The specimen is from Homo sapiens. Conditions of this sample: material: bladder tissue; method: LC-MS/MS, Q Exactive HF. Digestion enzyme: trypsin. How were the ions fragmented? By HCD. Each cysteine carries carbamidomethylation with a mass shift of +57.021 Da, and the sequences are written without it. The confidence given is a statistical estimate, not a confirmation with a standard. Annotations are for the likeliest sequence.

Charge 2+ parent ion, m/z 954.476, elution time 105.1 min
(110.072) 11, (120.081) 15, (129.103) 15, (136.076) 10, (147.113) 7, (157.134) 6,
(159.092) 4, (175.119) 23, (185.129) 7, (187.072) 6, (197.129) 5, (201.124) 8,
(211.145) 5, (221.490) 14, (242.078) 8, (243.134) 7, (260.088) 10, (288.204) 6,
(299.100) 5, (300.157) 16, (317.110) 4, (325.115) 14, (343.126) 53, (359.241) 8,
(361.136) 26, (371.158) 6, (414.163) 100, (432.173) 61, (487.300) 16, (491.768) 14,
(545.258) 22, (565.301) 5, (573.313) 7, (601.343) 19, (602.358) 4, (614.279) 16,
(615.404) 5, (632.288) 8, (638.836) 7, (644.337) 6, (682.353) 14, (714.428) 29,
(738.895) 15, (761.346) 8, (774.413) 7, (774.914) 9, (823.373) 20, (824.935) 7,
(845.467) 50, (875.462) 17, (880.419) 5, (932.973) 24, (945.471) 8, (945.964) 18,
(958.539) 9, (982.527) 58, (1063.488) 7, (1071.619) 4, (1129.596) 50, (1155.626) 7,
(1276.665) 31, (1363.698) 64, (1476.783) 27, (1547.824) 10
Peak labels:
m/z 110.072: immonium H
m/z 120.081: immonium F
m/z 157.134: int AL-CO
m/z 175.119: y1
m/z 185.129: int AL
m/z 201.124: int LS
m/z 242.078: b2-H2O
m/z 260.088: b2
m/z 288.204: y2
m/z 343.126: b3-H2O
m/z 359.241: y3
m/z 361.136: b3
m/z 414.163: b4-H2O
m/z 432.173: b4
m/z 487.300: y5
m/z 491.768: y9^2+
m/z 545.258: b5
m/z 565.301: y10^2+
m/z 601.343: y6
m/z 614.279: b6-H2O
m/z 632.288: b6
m/z 638.836: y11^2+
m/z 682.353: y12^2+
m/z 714.428: y7
m/z 738.895: y13^2+
m/z 761.346: b7-H2O
m/z 774.413: y14^2+
m/z 774.914: y14^2+ iso1
m/z 824.935: y15^2+
m/z 845.467: y8
m/z 875.462: y16^2+
m/z 945.471: p-H2O^2+
m/z 945.964: p-NH3^2+
m/z 982.527: y9
m/z 1063.488: b9
m/z 1129.596: y10
m/z 1276.665: y11
m/z 1363.698: y12
m/z 1476.783: y13
m/z 1547.824: y14
Peptide call: [+43.0058]-DTTALSFFHMLNGAALR [0.99]
Modifications: carbamylation on the N-terminus
Theoretical neutral mass: 1906.9360 Da
Protein: Leucine-rich PPR motif-containing protein, mitochondrial (LRPPRC, P42704)
Observed mass: 1906.937 Da